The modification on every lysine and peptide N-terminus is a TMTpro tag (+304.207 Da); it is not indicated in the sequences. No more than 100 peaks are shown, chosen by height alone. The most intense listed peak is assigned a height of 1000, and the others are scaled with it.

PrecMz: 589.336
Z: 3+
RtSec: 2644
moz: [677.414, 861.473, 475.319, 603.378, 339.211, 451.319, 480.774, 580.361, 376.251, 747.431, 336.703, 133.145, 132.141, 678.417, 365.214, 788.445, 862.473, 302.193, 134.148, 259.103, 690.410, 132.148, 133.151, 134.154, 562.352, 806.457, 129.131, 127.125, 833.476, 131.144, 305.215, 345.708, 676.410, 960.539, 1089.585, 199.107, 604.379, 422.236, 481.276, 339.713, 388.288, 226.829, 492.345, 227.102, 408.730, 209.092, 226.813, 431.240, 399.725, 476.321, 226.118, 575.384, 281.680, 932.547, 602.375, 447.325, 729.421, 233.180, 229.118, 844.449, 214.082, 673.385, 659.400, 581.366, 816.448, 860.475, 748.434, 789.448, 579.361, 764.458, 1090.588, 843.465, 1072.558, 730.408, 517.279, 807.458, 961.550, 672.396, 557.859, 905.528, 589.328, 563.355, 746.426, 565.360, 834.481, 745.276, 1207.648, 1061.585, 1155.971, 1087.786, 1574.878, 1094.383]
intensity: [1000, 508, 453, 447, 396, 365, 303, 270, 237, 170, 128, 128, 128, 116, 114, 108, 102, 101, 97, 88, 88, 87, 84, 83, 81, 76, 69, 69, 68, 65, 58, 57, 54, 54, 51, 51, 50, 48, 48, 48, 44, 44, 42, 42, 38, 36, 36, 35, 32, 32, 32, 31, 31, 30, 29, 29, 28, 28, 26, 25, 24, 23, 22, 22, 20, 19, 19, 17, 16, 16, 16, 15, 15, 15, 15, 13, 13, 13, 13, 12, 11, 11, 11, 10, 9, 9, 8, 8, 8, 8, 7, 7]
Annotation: y1 = 451.32 | y2 = 580.36 | y3 = 677.41 | y3^2+ = 339.21 | y4 = 806.46 | y5 = 905.53 | b1 = 376.25 | b2 = 475.32 | b3 = 603.38 | b4 = 690.41 | b5 = 747.43 | b6 = 861.47 | b7 = 960.54 | b8 = 1089.59 | y2-H2O = 562.35 | y2-H2O^2+ = 281.68 | y3-H2O = 659.40 | y4-H2O = 788.45 | b4-H2O = 672.40 | b4-NH3 = 673.39 | b5-H2O = 729.42 | b5-NH3 = 730.41 | b6-H2O = 843.47 | b6-NH3 = 844.45 | b8-NH3 = 1072.56 | a2 = 447.33 | a3 = 575.38 | a6 = 833.48 | a7 = 932.55 | a8 = 1061.59 | internal EP-CO = 199.11 | internal EP-H2O = 209.09 | internal EP = 227.10 | internal VE = 229.12 | internal SGN = 259.10 | intact tag = 305.22 | reporter ion = 127.13 | reporter ion = 129.13 | reporter ion = 131.14 | reporter ion = 132.14 | reporter ion = 132.15 | reporter ion = 133.15 | reporter ion = 133.15 | reporter ion = 134.15 | reporter ion = 134.15 | y3^2+ 13C = 339.71 | b2 13C = 476.32 | y2-H2O 13C = 563.36 | y2 13C = 581.37 | b3 13C = 604.38 | y3 13C = 678.42 | b5 13C = 748.43 | y4-H2O 13C = 789.45 | y4 13C = 807.46 | a6 13C = 834.48 | b6 13C = 862.47 | b7 13C = 961.55 | b8 13C = 1090.59
Sequence: AVQSGNVEPEK (near certain, 99%)
PTMs: only the fixed ones; Formula: C64[13C]14H130N16[15N]4O25; Theoretical neutral mass: 1764.9867 Da; Intensity explained: 82%; Cleavages seen: 10 of 10; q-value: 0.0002; Precursor neutral mass: 1764.986 Da; Order not fixed by the main ion series: none

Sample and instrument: The proteins were cleaved with trypsin. The mass spectrometer used for acquisition was Orbitrap Fusion Lumos.